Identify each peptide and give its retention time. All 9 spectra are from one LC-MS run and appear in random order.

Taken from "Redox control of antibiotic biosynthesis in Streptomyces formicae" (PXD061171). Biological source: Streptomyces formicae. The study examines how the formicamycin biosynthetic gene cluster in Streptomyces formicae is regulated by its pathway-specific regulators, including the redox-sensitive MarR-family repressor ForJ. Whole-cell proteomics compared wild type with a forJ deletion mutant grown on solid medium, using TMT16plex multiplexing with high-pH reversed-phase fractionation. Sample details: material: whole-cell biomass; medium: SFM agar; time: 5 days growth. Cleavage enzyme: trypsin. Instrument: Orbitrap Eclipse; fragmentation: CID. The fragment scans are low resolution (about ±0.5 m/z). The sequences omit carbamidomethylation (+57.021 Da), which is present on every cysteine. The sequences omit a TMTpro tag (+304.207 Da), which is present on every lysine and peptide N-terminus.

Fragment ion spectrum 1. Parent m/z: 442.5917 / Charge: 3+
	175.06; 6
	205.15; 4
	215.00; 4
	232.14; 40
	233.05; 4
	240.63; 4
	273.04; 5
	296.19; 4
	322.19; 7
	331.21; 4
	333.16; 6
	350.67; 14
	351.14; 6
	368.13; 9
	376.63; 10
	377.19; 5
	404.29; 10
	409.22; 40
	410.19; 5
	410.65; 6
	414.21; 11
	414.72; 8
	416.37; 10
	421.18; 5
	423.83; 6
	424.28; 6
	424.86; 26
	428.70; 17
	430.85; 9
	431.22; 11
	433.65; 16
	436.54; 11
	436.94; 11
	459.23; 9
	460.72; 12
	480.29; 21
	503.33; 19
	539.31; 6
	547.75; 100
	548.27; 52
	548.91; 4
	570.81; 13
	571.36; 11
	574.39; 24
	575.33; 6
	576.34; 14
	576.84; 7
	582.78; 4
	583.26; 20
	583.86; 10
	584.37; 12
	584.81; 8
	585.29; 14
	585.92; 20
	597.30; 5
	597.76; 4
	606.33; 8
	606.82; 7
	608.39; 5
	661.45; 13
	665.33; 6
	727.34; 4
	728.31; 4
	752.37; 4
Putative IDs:
1. VVASGQAPHR (confidence 0.99)
What each peak is:
	175.06; 6 = y1
	205.15; 4 = y3++
	215.00; 4 = n/a
	232.14; 40 = n/a
	233.05; 4 = n/a
	240.63; 4 = n/a
	273.04; 5 = n/a
	296.19; 4 = n/a
	322.19; 7 = n/a
	331.21; 4 = n/a
	333.16; 6 = y6++
	350.67; 14 = n/a
	351.14; 6 = n/a
	368.13; 9 = n/a
	376.63; 10 = y7++
	377.19; 5 = n/a
	404.29; 10 = b1
	409.22; 40 = y3
	410.19; 5 = y3 iso1
	410.65; 6 = n/a
	414.21; 11 = n/a
	414.72; 8 = n/a
	416.37; 10 = n/a
	421.18; 5 = n/a
	423.83; 6 = b6++
	424.28; 6 = n/a
	424.86; 26 = n/a
	428.70; 17 = n/a
	430.85; 9 = n/a
	431.22; 11 = n/a
	433.65; 16 = n/a
	436.54; 11 = n/a
	436.94; 11 = n/a
	459.23; 9 = b7++
	460.72; 12 = n/a
	480.29; 21 = y4
	503.33; 19 = b2
	539.31; 6 = n/a
	547.75; 100 = n/a
	548.27; 52 = n/a
	548.91; 4 = n/a
	570.81; 13 = n/a
	571.36; 11 = n/a
	574.39; 24 = b3
	575.33; 6 = b3 iso1
	576.34; 14 = b9++
	576.84; 7 = n/a
	582.78; 4 = n/a
	583.26; 20 = n/a
	583.86; 10 = n/a
	584.37; 12 = n/a
	584.81; 8 = n/a
	585.29; 14 = n/a
	585.92; 20 = n/a
	597.30; 5 = n/a
	597.76; 4 = n/a
	606.33; 8 = n/a
	606.82; 7 = n/a
	608.39; 5 = y5
	661.45; 13 = b4
	665.33; 6 = y6
	727.34; 4 = n/a
	728.31; 4 = n/a
	752.37; 4 = y7
Elution time: 35.0 minutes

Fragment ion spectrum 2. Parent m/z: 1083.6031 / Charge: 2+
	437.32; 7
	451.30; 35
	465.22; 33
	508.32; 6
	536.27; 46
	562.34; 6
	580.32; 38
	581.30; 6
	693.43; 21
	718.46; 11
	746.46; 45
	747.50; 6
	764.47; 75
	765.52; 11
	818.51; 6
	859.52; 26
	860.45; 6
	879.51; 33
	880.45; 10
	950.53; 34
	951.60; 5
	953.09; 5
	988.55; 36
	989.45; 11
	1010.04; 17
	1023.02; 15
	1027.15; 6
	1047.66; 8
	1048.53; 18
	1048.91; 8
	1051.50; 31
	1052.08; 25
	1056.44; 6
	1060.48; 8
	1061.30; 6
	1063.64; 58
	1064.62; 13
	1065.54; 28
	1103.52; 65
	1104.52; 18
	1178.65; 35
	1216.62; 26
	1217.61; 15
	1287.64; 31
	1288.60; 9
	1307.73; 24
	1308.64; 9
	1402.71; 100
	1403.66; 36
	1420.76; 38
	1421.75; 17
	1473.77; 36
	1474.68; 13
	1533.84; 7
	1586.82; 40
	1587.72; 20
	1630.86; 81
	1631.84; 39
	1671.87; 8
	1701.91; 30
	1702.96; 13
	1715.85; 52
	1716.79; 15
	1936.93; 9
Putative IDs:
1. CAPILEDLADAIEK (confidence 0.99)
What each peak is:
	437.32; 7 = a1
	451.30; 35 = y1
	465.22; 33 = b1
	508.32; 6 = a2
	536.27; 46 = b2
	562.34; 6 = y2-H2O
	580.32; 38 = y2
	581.30; 6 = y2 iso1
	693.43; 21 = y3
	718.46; 11 = a4
	746.46; 45 = b4
	747.50; 6 = n/a
	764.47; 75 = y4
	765.52; 11 = y4 iso1
	818.51; 6 = n/a
	859.52; 26 = b5
	860.45; 6 = b5 iso1
	879.51; 33 = y5
	880.45; 10 = y5 iso1
	950.53; 34 = y6
	951.60; 5 = y6 iso1
	953.09; 5 = n/a
	988.55; 36 = b6
	989.45; 11 = b6 iso1
	1010.04; 17 = n/a
	1023.02; 15 = n/a
	1027.15; 6 = n/a
	1047.66; 8 = n/a
	1048.53; 18 = n/a
	1048.91; 8 = n/a
	1051.50; 31 = n/a
	1052.08; 25 = n/a
	1056.44; 6 = n/a
	1060.48; 8 = n/a
	1061.30; 6 = n/a
	1063.64; 58 = y7
	1064.62; 13 = y7 iso1
	1065.54; 28 = n/a
	1103.52; 65 = b7
	1104.52; 18 = b7 iso1
	1178.65; 35 = y8
	1216.62; 26 = b8
	1217.61; 15 = b8 iso1
	1287.64; 31 = b9
	1288.60; 9 = b9 iso1
	1307.73; 24 = y9
	1308.64; 9 = y9 iso1
	1402.71; 100 = b10
	1403.66; 36 = b10 iso1
	1420.76; 38 = y10
	1421.75; 17 = y10 iso1
	1473.77; 36 = b11
	1474.68; 13 = b11 iso1
	1533.84; 7 = y11
	1586.82; 40 = b12
	1587.72; 20 = b12 iso1
	1630.86; 81 = y12
	1631.84; 39 = y12 iso1
	1671.87; 8 = n/a
	1701.91; 30 = y13
	1702.96; 13 = y13 iso1
	1715.85; 52 = b13
	1716.79; 15 = b13 iso1
	1936.93; 9 = n/a
Elution time: 103.7 minutes

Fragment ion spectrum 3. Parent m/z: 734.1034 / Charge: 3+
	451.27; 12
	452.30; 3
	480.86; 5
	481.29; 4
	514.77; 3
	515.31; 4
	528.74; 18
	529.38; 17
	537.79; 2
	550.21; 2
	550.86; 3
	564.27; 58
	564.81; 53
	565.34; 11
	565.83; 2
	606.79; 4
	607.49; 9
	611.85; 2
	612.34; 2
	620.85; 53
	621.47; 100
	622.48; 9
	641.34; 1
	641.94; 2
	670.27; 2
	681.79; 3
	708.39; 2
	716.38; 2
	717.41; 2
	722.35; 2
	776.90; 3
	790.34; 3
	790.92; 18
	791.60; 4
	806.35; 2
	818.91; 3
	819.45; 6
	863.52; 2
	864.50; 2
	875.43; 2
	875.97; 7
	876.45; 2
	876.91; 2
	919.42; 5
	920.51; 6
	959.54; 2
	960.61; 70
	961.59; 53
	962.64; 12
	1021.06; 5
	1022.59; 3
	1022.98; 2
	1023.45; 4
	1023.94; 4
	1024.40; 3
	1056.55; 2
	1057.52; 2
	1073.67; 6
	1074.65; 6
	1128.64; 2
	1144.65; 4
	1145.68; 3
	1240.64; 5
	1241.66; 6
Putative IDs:
1. EVWSLHALPEIGLK (confidence 0.99)
What each peak is:
	451.27; 12 = y1
	452.30; 3 = y1 iso1
	480.86; 5 = n/a
	481.29; 4 = n/a
	514.77; 3 = n/a
	515.31; 4 = b2-H2O
	528.74; 18 = n/a
	529.38; 17 = n/a
	537.79; 2 = n/a
	550.21; 2 = n/a
	550.86; 3 = n/a
	564.27; 58 = n/a
	564.81; 53 = b7++
	565.34; 11 = n/a
	565.83; 2 = n/a
	606.79; 4 = n/a
	607.49; 9 = n/a
	611.85; 2 = n/a
	612.34; 2 = n/a
	620.85; 53 = b8++
	621.47; 100 = y3
	622.48; 9 = y3 iso1
	641.34; 1 = n/a
	641.94; 2 = n/a
	670.27; 2 = n/a
	681.79; 3 = n/a
	708.39; 2 = n/a
	716.38; 2 = n/a
	717.41; 2 = y4-NH3
	722.35; 2 = n/a
	776.90; 3 = n/a
	790.34; 3 = n/a
	790.92; 18 = b11++
	791.60; 4 = n/a
	806.35; 2 = n/a
	818.91; 3 = b12++
	819.45; 6 = n/a
	863.52; 2 = y5
	864.50; 2 = y5 iso1
	875.43; 2 = n/a
	875.97; 7 = n/a
	876.45; 2 = n/a
	876.91; 2 = n/a
	919.42; 5 = b5
	920.51; 6 = n/a
	959.54; 2 = n/a
	960.61; 70 = y6
	961.59; 53 = y6 iso1
	962.64; 12 = n/a
	1021.06; 5 = n/a
	1022.59; 3 = n/a
	1022.98; 2 = n/a
	1023.45; 4 = n/a
	1023.94; 4 = n/a
	1024.40; 3 = n/a
	1056.55; 2 = b6
	1057.52; 2 = b6 iso1
	1073.67; 6 = y7
	1074.65; 6 = n/a
	1128.64; 2 = n/a
	1144.65; 4 = y8
	1145.68; 3 = y8 iso1
	1240.64; 5 = b8
	1241.66; 6 = n/a
Elution time: 92.2 minutes

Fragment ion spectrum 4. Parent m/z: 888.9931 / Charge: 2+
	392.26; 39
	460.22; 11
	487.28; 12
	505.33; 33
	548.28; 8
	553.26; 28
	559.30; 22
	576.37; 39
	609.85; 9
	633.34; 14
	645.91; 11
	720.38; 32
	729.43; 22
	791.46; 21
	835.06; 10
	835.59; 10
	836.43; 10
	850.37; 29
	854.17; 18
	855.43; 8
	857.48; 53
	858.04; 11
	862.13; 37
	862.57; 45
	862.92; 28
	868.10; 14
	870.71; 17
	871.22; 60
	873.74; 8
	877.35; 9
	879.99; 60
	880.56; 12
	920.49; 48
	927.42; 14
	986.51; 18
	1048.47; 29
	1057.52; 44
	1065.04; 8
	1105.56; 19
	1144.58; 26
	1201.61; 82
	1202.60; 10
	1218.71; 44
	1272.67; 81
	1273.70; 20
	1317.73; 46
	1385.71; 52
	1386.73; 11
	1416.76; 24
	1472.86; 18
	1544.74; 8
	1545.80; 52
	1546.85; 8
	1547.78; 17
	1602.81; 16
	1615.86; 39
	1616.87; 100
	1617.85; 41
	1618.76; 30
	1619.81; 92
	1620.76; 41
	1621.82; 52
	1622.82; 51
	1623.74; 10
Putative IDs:
1. SIAGSAEQGIVVEGR (confidence 0.99)
What each peak is:
	392.26; 39 = b1
	460.22; 11 = y4
	487.28; 12 = b2-H2O
	505.33; 33 = b2
	548.28; 8 = a3
	553.26; 28 = n/a
	559.30; 22 = y5
	576.37; 39 = b3
	609.85; 9 = n/a
	633.34; 14 = b4
	645.91; 11 = n/a
	720.38; 32 = b5
	729.43; 22 = y7
	791.46; 21 = b6
	835.06; 10 = n/a
	835.59; 10 = n/a
	836.43; 10 = n/a
	850.37; 29 = n/a
	854.17; 18 = n/a
	855.43; 8 = n/a
	857.48; 53 = y8
	858.04; 11 = n/a
	862.13; 37 = n/a
	862.57; 45 = n/a
	862.92; 28 = n/a
	868.10; 14 = n/a
	870.71; 17 = n/a
	871.22; 60 = n/a
	873.74; 8 = n/a
	877.35; 9 = n/a
	879.99; 60 = precursor-H2O++
	880.56; 12 = n/a
	920.49; 48 = b7
	927.42; 14 = n/a
	986.51; 18 = y9
	1048.47; 29 = b8
	1057.52; 44 = y10
	1065.04; 8 = n/a
	1105.56; 19 = b9
	1144.58; 26 = y11
	1201.61; 82 = y12
	1202.60; 10 = y12 iso1
	1218.71; 44 = b10
	1272.67; 81 = y13
	1273.70; 20 = y13 iso1
	1317.73; 46 = b11
	1385.71; 52 = y14
	1386.73; 11 = y14 iso1
	1416.76; 24 = b12
	1472.86; 18 = n/a
	1544.74; 8 = n/a
	1545.80; 52 = b13
	1546.85; 8 = b13 iso1
	1547.78; 17 = n/a
	1602.81; 16 = b14
	1615.86; 39 = n/a
	1616.87; 100 = n/a
	1617.85; 41 = n/a
	1618.76; 30 = n/a
	1619.81; 92 = n/a
	1620.76; 41 = n/a
	1621.82; 52 = n/a
	1622.82; 51 = n/a
	1623.74; 10 = n/a
Elution time: 60.5 minutes

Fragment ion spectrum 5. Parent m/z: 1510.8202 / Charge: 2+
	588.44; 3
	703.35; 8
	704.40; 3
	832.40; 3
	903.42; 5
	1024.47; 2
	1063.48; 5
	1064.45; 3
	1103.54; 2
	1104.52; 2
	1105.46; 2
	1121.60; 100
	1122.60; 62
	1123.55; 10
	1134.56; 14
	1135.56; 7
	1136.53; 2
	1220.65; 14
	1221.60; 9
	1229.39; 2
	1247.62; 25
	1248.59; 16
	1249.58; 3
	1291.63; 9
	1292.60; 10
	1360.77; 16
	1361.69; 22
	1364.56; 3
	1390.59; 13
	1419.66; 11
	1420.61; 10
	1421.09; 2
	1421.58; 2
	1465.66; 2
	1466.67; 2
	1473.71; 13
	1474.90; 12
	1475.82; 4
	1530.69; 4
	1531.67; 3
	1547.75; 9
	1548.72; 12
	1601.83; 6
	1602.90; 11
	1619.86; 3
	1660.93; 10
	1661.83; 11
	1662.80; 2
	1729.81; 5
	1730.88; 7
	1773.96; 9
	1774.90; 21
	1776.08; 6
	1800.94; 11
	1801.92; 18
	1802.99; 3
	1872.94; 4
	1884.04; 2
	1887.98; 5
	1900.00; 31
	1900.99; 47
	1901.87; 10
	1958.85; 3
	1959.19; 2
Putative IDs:
1. IAVDEACAILLQQAVPGSVLSCVFR (confidence 0.99)
What each peak is:
	588.44; 3 = b3
	703.35; 8 = b4
	704.40; 3 = b4 iso1
	832.40; 3 = b5
	903.42; 5 = b6
	1024.47; 2 = y9
	1063.48; 5 = b7
	1064.45; 3 = b7 iso1
	1103.54; 2 = y10-H2O
	1104.52; 2 = n/a
	1105.46; 2 = n/a
	1121.60; 100 = y10
	1122.60; 62 = y10 iso1
	1123.55; 10 = n/a
	1134.56; 14 = b8
	1135.56; 7 = b8 iso1
	1136.53; 2 = n/a
	1220.65; 14 = y11
	1221.60; 9 = y11 iso1
	1229.39; 2 = n/a
	1247.62; 25 = b9
	1248.59; 16 = b9 iso1
	1249.58; 3 = n/a
	1291.63; 9 = y12
	1292.60; 10 = n/a
	1360.77; 16 = b10
	1361.69; 22 = n/a
	1364.56; 3 = n/a
	1390.59; 13 = n/a
	1419.66; 11 = y13
	1420.61; 10 = y13 iso1
	1421.09; 2 = n/a
	1421.58; 2 = n/a
	1465.66; 2 = n/a
	1466.67; 2 = n/a
	1473.71; 13 = b11
	1474.90; 12 = b11 iso1
	1475.82; 4 = n/a
	1530.69; 4 = y14-NH3
	1531.67; 3 = y14-NH3 iso1
	1547.75; 9 = y14
	1548.72; 12 = n/a
	1601.83; 6 = b12
	1602.90; 11 = n/a
	1619.86; 3 = n/a
	1660.93; 10 = y15
	1661.83; 11 = y15 iso1
	1662.80; 2 = n/a
	1729.81; 5 = b13
	1730.88; 7 = b13 iso1
	1773.96; 9 = y16
	1774.90; 21 = n/a
	1776.08; 6 = n/a
	1800.94; 11 = b14
	1801.92; 18 = n/a
	1802.99; 3 = n/a
	1872.94; 4 = n/a
	1884.04; 2 = n/a
	1887.98; 5 = n/a
	1900.00; 31 = b15
	1900.99; 47 = n/a
	1901.87; 10 = n/a
	1958.85; 3 = n/a
	1959.19; 2 = n/a
Elution time: 109.5 minutes

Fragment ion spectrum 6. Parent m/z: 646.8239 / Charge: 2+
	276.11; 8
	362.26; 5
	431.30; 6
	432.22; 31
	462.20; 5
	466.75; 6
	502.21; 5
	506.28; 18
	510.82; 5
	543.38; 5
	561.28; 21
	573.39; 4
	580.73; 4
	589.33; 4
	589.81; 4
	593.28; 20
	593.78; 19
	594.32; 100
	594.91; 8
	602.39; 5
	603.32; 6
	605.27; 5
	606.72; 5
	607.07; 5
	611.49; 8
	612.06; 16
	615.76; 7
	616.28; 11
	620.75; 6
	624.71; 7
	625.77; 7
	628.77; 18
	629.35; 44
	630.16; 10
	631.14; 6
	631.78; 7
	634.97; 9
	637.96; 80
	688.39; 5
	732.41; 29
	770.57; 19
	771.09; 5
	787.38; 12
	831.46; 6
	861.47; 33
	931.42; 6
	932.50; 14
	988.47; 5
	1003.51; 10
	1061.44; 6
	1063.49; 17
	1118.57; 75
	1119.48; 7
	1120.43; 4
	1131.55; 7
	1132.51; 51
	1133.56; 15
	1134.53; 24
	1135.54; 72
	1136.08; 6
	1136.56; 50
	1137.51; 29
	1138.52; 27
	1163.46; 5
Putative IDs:
1. GGSPEEAADR (confidence 0.99)
What each peak is:
	276.11; 8 = n/a
	362.26; 5 = b1
	431.30; 6 = n/a
	432.22; 31 = y4
	462.20; 5 = n/a
	466.75; 6 = n/a
	502.21; 5 = n/a
	506.28; 18 = b3
	510.82; 5 = n/a
	543.38; 5 = n/a
	561.28; 21 = y5
	573.39; 4 = n/a
	580.73; 4 = n/a
	589.33; 4 = n/a
	589.81; 4 = n/a
	593.28; 20 = n/a
	593.78; 19 = n/a
	594.32; 100 = n/a
	594.91; 8 = n/a
	602.39; 5 = n/a
	603.32; 6 = b4
	605.27; 5 = n/a
	606.72; 5 = n/a
	607.07; 5 = n/a
	611.49; 8 = n/a
	612.06; 16 = n/a
	615.76; 7 = n/a
	616.28; 11 = n/a
	620.75; 6 = n/a
	624.71; 7 = n/a
	625.77; 7 = n/a
	628.77; 18 = n/a
	629.35; 44 = n/a
	630.16; 10 = n/a
	631.14; 6 = n/a
	631.78; 7 = n/a
	634.97; 9 = n/a
	637.96; 80 = precursor-H2O++
	688.39; 5 = n/a
	732.41; 29 = b5
	770.57; 19 = n/a
	771.09; 5 = n/a
	787.38; 12 = y7
	831.46; 6 = n/a
	861.47; 33 = b6
	931.42; 6 = y9
	932.50; 14 = b7
	988.47; 5 = n/a
	1003.51; 10 = b8
	1061.44; 6 = n/a
	1063.49; 17 = n/a
	1118.57; 75 = b9
	1119.48; 7 = b9 iso1
	1120.43; 4 = n/a
	1131.55; 7 = n/a
	1132.51; 51 = n/a
	1133.56; 15 = n/a
	1134.53; 24 = n/a
	1135.54; 72 = n/a
	1136.08; 6 = n/a
	1136.56; 50 = n/a
	1137.51; 29 = n/a
	1138.52; 27 = n/a
	1163.46; 5 = n/a
Elution time: 31.0 minutes

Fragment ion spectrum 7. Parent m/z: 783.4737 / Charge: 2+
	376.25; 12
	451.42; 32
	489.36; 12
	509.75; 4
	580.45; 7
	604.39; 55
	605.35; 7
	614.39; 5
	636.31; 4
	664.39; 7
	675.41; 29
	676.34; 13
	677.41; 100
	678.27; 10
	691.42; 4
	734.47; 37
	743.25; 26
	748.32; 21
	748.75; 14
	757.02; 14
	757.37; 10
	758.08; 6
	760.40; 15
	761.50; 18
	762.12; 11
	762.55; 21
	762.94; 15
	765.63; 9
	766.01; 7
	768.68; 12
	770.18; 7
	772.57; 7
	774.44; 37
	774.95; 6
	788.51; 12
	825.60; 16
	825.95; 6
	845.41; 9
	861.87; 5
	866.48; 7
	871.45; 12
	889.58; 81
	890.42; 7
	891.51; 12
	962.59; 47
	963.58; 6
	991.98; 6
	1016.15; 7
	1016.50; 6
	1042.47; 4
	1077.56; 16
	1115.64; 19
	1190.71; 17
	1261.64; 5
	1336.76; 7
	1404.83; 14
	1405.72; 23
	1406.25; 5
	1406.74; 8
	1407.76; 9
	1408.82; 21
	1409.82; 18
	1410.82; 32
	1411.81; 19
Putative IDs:
1. ALDALTPEK (confidence 0.99)
What each peak is:
	376.25; 12 = b1
	451.42; 32 = y1
	489.36; 12 = b2
	509.75; 4 = n/a
	580.45; 7 = y2
	604.39; 55 = b3
	605.35; 7 = b3 iso1
	614.39; 5 = n/a
	636.31; 4 = n/a
	664.39; 7 = n/a
	675.41; 29 = b4
	676.34; 13 = b4 iso1
	677.41; 100 = y3
	678.27; 10 = y3 iso1
	691.42; 4 = n/a
	734.47; 37 = n/a
	743.25; 26 = n/a
	748.32; 21 = n/a
	748.75; 14 = n/a
	757.02; 14 = n/a
	757.37; 10 = n/a
	758.08; 6 = n/a
	760.40; 15 = n/a
	761.50; 18 = y4-NH3
	762.12; 11 = n/a
	762.55; 21 = n/a
	762.94; 15 = n/a
	765.63; 9 = n/a
	766.01; 7 = n/a
	768.68; 12 = n/a
	770.18; 7 = n/a
	772.57; 7 = n/a
	774.44; 37 = precursor-H2O++
	774.95; 6 = n/a
	788.51; 12 = b5
	825.60; 16 = n/a
	825.95; 6 = n/a
	845.41; 9 = n/a
	861.87; 5 = n/a
	866.48; 7 = n/a
	871.45; 12 = b6-H2O
	889.58; 81 = b6
	890.42; 7 = b6 iso1
	891.51; 12 = y5
	962.59; 47 = y6
	963.58; 6 = y6 iso1
	991.98; 6 = n/a
	1016.15; 7 = n/a
	1016.50; 6 = n/a
	1042.47; 4 = n/a
	1077.56; 16 = y7
	1115.64; 19 = b8
	1190.71; 17 = y8
	1261.64; 5 = n/a
	1336.76; 7 = n/a
	1404.83; 14 = n/a
	1405.72; 23 = n/a
	1406.25; 5 = n/a
	1406.74; 8 = n/a
	1407.76; 9 = n/a
	1408.82; 21 = n/a
	1409.82; 18 = n/a
	1410.82; 32 = n/a
	1411.81; 19 = n/a
Elution time: 71.1 minutes

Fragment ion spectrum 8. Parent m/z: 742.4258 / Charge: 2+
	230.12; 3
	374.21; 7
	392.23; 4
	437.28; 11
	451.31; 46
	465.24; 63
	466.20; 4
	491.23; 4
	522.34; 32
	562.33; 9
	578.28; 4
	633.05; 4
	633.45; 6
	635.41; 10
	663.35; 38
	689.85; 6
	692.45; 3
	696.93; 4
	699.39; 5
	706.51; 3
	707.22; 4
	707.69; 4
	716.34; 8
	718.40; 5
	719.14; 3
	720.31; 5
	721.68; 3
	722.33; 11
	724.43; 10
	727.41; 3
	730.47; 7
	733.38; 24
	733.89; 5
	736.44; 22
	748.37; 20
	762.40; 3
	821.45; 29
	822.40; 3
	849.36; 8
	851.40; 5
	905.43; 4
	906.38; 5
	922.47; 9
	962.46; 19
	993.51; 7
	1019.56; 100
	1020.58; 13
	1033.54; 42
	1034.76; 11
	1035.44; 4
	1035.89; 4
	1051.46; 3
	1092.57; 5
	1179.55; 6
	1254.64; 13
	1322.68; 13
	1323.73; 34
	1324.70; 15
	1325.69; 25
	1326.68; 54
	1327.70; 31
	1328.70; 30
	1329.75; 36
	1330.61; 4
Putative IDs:
1. CPADTIAK (confidence 0.99)
What each peak is:
	230.12; 3 = n/a
	374.21; 7 = n/a
	392.23; 4 = n/a
	437.28; 11 = a1
	451.31; 46 = y1
	465.24; 63 = b1
	466.20; 4 = b1 iso1
	491.23; 4 = n/a
	522.34; 32 = y2
	562.33; 9 = b2
	578.28; 4 = n/a
	633.05; 4 = n/a
	633.45; 6 = b3
	635.41; 10 = y3
	663.35; 38 = n/a
	689.85; 6 = n/a
	692.45; 3 = n/a
	696.93; 4 = n/a
	699.39; 5 = n/a
	706.51; 3 = n/a
	707.22; 4 = n/a
	707.69; 4 = n/a
	716.34; 8 = n/a
	718.40; 5 = y4-H2O
	719.14; 3 = n/a
	720.31; 5 = a4
	721.68; 3 = n/a
	722.33; 11 = n/a
	724.43; 10 = n/a
	727.41; 3 = n/a
	730.47; 7 = b4-H2O
	733.38; 24 = precursor-H2O++
	733.89; 5 = n/a
	736.44; 22 = y4
	748.37; 20 = b4
	762.40; 3 = n/a
	821.45; 29 = a5
	822.40; 3 = n/a
	849.36; 8 = b5
	851.40; 5 = y5
	905.43; 4 = y6-NH3
	906.38; 5 = n/a
	922.47; 9 = y6
	962.46; 19 = b6
	993.51; 7 = n/a
	1019.56; 100 = y7
	1020.58; 13 = y7 iso1
	1033.54; 42 = b7
	1034.76; 11 = n/a
	1035.44; 4 = n/a
	1035.89; 4 = n/a
	1051.46; 3 = n/a
	1092.57; 5 = n/a
	1179.55; 6 = n/a
	1254.64; 13 = n/a
	1322.68; 13 = n/a
	1323.73; 34 = n/a
	1324.70; 15 = n/a
	1325.69; 25 = n/a
	1326.68; 54 = n/a
	1327.70; 31 = n/a
	1328.70; 30 = n/a
	1329.75; 36 = n/a
	1330.61; 4 = n/a
Elution time: 53.9 minutes

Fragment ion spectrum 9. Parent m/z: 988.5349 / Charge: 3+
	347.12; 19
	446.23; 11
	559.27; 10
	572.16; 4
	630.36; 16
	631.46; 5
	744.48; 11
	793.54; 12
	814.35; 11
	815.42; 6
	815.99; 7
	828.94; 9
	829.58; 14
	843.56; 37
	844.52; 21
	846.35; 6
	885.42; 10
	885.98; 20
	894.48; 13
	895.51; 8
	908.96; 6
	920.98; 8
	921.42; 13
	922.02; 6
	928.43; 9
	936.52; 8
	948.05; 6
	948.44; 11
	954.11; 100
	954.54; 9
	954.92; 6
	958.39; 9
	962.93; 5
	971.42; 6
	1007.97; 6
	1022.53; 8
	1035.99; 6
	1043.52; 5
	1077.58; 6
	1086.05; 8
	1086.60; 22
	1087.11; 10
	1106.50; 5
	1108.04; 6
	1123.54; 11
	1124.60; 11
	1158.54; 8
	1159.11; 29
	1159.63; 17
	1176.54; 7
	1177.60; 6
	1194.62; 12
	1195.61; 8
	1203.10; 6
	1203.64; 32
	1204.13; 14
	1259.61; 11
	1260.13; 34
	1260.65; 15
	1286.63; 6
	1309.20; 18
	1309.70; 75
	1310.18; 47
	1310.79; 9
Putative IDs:
1. VAVAVVPTDEELEIATQTYALVGDR (confidence 0.99)
What each peak is:
	347.12; 19 = y3
	446.23; 11 = y4
	559.27; 10 = y5
	572.16; 4 = n/a
	630.36; 16 = y6
	631.46; 5 = y6 iso1
	744.48; 11 = b5
	793.54; 12 = y7
	814.35; 11 = n/a
	815.42; 6 = n/a
	815.99; 7 = n/a
	828.94; 9 = b13++
	829.58; 14 = n/a
	843.56; 37 = b6
	844.52; 21 = b6 iso1
	846.35; 6 = n/a
	885.42; 10 = n/a
	885.98; 20 = b14++
	894.48; 13 = y8
	895.51; 8 = y8 iso1
	908.96; 6 = n/a
	920.98; 8 = n/a
	921.42; 13 = b15++
	922.02; 6 = n/a
	928.43; 9 = n/a
	936.52; 8 = n/a
	948.05; 6 = n/a
	948.44; 11 = n/a
	954.11; 100 = n/a
	954.54; 9 = n/a
	954.92; 6 = n/a
	958.39; 9 = n/a
	962.93; 5 = n/a
	971.42; 6 = n/a
	1007.97; 6 = n/a
	1022.53; 8 = y9
	1035.99; 6 = n/a
	1043.52; 5 = n/a
	1077.58; 6 = n/a
	1086.05; 8 = b18++
	1086.60; 22 = n/a
	1087.11; 10 = n/a
	1106.50; 5 = y10-NH3
	1108.04; 6 = n/a
	1123.54; 11 = y10
	1124.60; 11 = n/a
	1158.54; 8 = n/a
	1159.11; 29 = n/a
	1159.63; 17 = n/a
	1176.54; 7 = y11-H2O
	1177.60; 6 = n/a
	1194.62; 12 = y11
	1195.61; 8 = n/a
	1203.10; 6 = n/a
	1203.64; 32 = b20++
	1204.13; 14 = n/a
	1259.61; 11 = n/a
	1260.13; 34 = b21++
	1260.65; 15 = n/a
	1286.63; 6 = n/a
	1309.20; 18 = n/a
	1309.70; 75 = b22++
	1310.18; 47 = n/a
	1310.79; 9 = n/a
Elution time: 101.4 minutes